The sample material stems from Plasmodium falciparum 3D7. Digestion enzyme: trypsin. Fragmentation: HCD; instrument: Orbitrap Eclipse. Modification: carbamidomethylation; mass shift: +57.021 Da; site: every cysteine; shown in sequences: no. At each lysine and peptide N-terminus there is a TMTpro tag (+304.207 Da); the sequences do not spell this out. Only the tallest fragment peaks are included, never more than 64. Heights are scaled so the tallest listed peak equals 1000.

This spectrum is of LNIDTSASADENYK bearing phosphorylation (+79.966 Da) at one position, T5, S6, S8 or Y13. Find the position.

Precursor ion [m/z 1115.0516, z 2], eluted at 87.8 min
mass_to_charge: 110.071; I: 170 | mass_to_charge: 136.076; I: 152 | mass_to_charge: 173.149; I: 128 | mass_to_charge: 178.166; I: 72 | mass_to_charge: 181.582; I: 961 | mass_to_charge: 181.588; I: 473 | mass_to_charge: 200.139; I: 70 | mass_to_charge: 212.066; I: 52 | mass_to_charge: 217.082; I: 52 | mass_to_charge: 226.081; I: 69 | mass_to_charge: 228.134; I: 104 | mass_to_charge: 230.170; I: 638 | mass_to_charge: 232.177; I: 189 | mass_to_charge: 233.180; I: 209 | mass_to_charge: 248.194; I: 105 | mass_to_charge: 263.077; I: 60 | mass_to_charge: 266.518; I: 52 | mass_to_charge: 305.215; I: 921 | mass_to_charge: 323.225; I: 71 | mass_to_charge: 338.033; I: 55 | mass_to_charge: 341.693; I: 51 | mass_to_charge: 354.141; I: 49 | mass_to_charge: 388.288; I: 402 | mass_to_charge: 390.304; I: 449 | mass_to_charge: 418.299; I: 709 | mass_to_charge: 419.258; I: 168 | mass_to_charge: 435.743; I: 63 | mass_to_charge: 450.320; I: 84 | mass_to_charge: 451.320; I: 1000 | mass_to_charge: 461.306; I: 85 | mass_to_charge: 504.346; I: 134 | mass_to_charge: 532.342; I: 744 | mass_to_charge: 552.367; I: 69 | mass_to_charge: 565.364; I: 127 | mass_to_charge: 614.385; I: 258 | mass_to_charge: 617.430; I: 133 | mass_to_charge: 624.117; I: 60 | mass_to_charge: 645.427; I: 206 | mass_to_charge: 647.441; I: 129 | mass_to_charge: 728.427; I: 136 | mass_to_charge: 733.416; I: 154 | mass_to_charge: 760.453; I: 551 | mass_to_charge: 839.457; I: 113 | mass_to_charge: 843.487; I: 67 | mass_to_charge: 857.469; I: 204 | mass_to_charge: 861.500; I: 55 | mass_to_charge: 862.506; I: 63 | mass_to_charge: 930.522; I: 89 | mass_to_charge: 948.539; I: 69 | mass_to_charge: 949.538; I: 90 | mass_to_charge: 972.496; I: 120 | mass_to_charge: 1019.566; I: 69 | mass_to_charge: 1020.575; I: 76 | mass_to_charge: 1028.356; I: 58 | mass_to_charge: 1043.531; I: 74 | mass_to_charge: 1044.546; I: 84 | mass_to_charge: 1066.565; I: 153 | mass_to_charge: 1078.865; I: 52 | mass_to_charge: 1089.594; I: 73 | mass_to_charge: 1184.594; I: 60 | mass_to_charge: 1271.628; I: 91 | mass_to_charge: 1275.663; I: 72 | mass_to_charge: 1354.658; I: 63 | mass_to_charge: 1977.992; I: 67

The signal assigned to b6 at 948.539 and b7 at 1019.566 is compatible with S8 and not with S6. Take b5 at 861.500, b6 at 948.539 and b7 at 1019.566: this evidence fits S8 and not T5. Ion evidence (y2 at 614.385, y3 at 728.427 and y4 at 857.469) fits S8, not Y13. The site is S8: LNIDTSAS(ph)ADENYK.

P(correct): 95%
Ions assigned: 451.320 [y1]; 305.215 [tag ion]; 532.342 [b2]; 418.299 [b1]; 760.453 [b4]; 390.304 [a1]; 614.385 [y2]; 645.427 [b3]; 857.469 [y4]; 136.076 [imm Y]; 728.427 [y3]; 504.346 [a2]; 617.430 [a3]; 972.496 [y5]; 839.457 [y4-18]; 228.134 [internal-NI]; 930.522 [b6-18]; 1020.575 [b7 13C]; 1043.531 [y6]; 200.139 [internal-NI-28]; 1019.566 [b7]; 948.539 [b6]; 843.487 [b5-18]; 861.500 [b5]; 217.082 [internal-DT]